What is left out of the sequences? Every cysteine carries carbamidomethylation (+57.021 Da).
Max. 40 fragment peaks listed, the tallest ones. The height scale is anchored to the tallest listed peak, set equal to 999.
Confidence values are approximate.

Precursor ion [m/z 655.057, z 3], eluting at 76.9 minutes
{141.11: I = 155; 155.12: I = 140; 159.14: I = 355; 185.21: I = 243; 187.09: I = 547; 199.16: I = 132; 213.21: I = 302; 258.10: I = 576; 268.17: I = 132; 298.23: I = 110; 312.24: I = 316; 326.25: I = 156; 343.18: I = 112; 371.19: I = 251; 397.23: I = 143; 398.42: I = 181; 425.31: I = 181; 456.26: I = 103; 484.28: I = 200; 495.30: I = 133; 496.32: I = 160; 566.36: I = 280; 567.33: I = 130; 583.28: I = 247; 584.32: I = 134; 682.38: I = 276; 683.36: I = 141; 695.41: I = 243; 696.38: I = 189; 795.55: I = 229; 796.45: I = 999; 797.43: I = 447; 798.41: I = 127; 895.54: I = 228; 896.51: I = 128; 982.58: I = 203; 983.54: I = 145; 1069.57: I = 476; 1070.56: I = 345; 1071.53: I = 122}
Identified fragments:
155.12  y1
159.14  a2
187.09  b2
258.10  b3
268.17  y2
343.18  a4
371.19  b4
456.26  a5
484.28  b5
495.30  y4
566.36  y5
567.33  y5 13C
583.28  b6
682.38  b7
683.36  b7 13C
695.41  y6
795.55  b8
796.45  y7
797.43  y7 13C
895.54  y8
896.51  y8 13C
982.58  y9
983.54  y9 13C
1069.57  y10
1070.56  y10 13C
Ranked matches: {"GEALLVVLVSSVTEANIIK[+8.0142]": 0.99}
Modified residues: a heavy SILAC label on K19
Chemical formula: C82[13C]6H155N19[15N]2O28
Protein match: Small ribosomal subunit protein eS12 (RPS12, P48589)
Residues: 55-73
Organism: Saccharomyces cerevisiae
Measured neutral mass: 1962.149 Da
Order taken from the database: G1-E2, N16-I17

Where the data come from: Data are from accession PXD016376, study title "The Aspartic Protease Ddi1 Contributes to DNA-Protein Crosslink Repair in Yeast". The sample derives from Saccharomyces cerevisiae. Experimental condition: material: chromatin fraction. Protease for the digest: trypsin. Data were collected with HCD fragmentation on Orbitrap Fusion. The fragment scans are low resolution (about ±0.5 m/z).